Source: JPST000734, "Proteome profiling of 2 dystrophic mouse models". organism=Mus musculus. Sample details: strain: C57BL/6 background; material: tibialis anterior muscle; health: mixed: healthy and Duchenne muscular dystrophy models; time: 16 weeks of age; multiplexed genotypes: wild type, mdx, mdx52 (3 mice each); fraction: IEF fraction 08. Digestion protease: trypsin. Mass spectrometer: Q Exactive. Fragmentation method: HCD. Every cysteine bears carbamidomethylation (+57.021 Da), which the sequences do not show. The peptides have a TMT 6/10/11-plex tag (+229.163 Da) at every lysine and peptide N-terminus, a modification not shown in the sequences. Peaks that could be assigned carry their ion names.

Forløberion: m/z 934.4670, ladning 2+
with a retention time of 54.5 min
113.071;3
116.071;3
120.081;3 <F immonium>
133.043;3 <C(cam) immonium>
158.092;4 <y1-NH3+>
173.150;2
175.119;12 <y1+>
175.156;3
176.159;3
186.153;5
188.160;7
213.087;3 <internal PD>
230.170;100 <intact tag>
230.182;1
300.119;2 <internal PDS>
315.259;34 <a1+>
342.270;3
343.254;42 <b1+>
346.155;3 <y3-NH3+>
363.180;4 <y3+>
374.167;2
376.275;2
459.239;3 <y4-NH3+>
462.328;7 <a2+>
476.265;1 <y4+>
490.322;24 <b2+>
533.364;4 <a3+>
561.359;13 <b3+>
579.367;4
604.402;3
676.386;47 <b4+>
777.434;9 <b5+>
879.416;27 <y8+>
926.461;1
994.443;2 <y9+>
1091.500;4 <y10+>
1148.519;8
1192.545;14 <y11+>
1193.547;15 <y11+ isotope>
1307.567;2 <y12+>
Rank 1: IFAN(deam)TPDSGCVLGMR, 0.99
Modifications: deamidation on N4
Mass error: +1.3 ppm
Matched intensity: 88%
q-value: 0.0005
From protein: ATP-dependent 6-phosphofructokinase, muscle type (Pfkm, P47857)
Species: Mus musculus
Neutral mass: 1866.919 Da